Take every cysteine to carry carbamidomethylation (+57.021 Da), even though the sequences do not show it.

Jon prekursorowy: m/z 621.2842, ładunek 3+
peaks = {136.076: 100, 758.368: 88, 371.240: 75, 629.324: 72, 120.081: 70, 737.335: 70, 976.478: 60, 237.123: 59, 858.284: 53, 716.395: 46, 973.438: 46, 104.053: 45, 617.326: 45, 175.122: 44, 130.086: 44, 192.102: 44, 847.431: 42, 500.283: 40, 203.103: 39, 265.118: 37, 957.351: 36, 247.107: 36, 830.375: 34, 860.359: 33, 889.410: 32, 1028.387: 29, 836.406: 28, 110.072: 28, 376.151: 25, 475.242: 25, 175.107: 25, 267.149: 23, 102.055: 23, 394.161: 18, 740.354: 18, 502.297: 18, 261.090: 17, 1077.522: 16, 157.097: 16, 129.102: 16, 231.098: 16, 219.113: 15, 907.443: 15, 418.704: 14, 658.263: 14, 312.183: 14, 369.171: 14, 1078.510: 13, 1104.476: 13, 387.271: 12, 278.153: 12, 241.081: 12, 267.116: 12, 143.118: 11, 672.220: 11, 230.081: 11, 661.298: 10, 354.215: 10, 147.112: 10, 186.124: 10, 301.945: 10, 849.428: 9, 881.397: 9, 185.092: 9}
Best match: TTGGSHGFDLMEEEPVR (0.99)
PTMs: none; Formula: C78H120N22O29S; Calculated mass: 1860.8312 Da; Bonds covered: 7 of 16; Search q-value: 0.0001; Residues the ladder does not order: G3-D9, P15-R17
Ions assigned: y3 at 371.240 | y3^2 at 186.124 | y4 at 500.283 | y5 at 629.324 | y6 at 758.368 | y7 at 889.410 | y15^2 at 830.375 | b2 at 203.103 | b9 at 860.359 | b10 at 973.438 | b11 at 1104.476 | y3-NH3 at 354.215 | y6-H2O at 740.354 | b2-H2O at 185.092 | a2 at 175.107 | imm E at 102.055 | imm M at 104.053 | imm H at 110.072 | imm F at 120.081
Further peaks fit a co-eluting peptide: YTEMVDDVIR, 2+, precursor 620.80. Ions: b2 at 265.118 | y3 at 387.271 | b3 at 394.161 | y4 at 502.297 | y5 at 617.326 | y6 at 716.395 | y7 at 847.431 | y8 at 976.478 | y9 at 1077.522

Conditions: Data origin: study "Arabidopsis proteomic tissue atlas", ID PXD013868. Organism(s): Arabidopsis thaliana. Sample details: strain: Columbia-0; genotype: wild type. Proteolysis was carried out with trypsin. Instrument and fragmentation method: Q Exactive HF, HCD.